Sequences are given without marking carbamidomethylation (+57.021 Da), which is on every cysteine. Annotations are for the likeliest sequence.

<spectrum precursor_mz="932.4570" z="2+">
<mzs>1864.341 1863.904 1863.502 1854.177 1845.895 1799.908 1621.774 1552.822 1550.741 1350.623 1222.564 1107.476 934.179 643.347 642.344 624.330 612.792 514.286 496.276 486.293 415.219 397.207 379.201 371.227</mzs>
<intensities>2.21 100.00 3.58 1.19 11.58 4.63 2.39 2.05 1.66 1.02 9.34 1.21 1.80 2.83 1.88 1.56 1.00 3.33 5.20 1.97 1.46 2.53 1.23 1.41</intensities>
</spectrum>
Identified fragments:
1222.564,y10+
1350.623,y11+
1550.741,y13+
1621.774,y14+
415.219,b4+
514.286,b5+
642.344,b6+
397.207,b4-H2O+
496.276,b5-H2O+
624.330,b6-H2O+
486.293,a5+
1863.904,precursor+
Assignment: ELATVQPGQNFHM[Oxidation]FTK
Confidence in the match: good, 90%
Other possibilities: none in contention
Mods: oxidation on M13 | Molecular formula: C83H126N22O25S | Monoisotopic mass: 1862.8985 Da | Bonds covered: 5 of 15 | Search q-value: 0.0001 | Protein: Proteasome subunit alpha type-5 (Psma5, Q9Z2U1) | Protein positions: 216-231 | Species: Mus musculus | Measured neutral mass: 1862.899 Da | Cleavage: one end was not made by the enzyme | Stretches of unproven order: E1-L2, P7-K16

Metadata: The specimen is from Mus musculus. Proximity-biotinylated lysates (1 mg) digested with LysC/trypsin; biotinylated peptides enriched with anti-biotin antibody beads; C18 Stage tips; nanoElute C18 90 min gradient; timsTOF Pro positive mode PASEF. Recorded for this sample: treatment: proximity-dependent biotinylation of Lima1 interactors; extract: anti-biotin antibody enrichment of biotinylated peptides. Protease: trypsin. Source instrument: timsTOF Pro. Fragment m/z values are singly charged equivalents where a charge could be assigned, and as recorded otherwise.